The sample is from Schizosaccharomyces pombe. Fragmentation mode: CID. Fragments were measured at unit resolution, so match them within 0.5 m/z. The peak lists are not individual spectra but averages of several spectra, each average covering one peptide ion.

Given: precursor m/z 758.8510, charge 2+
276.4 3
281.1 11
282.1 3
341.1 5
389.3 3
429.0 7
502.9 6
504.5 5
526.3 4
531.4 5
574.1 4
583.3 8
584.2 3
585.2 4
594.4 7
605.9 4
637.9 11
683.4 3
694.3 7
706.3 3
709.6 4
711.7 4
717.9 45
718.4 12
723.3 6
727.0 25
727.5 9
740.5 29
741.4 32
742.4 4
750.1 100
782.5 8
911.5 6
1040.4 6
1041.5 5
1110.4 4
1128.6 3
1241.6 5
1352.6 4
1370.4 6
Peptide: ELSM[Oxidation]EEAQGHLEK (0.99)
Modifications: oxidation on M4; Chemical formula: C62H101N17O25S; Calculated monoisotopic mass: 1515.6875 Da; Intensity explained: 42%; Protein: Probable prefoldin subunit 3 (SPAC3H8.07c, Q10143); Location: 19-31; Taxon: Schizosaccharomyces pombe
Peaks accounted for: y2 276.4 | y3 389.3 | y4 526.3 | y5 583.3 | y7 782.5 | y8 911.5 | y9 1040.4 | y10++ 594.4 | y11++ 637.9 | b10 1128.6 | b11 1241.6 | b10-H2O 1110.4 | b12-H2O 1352.6 | parent-H2O++ 750.1 | y5 iso1 584.2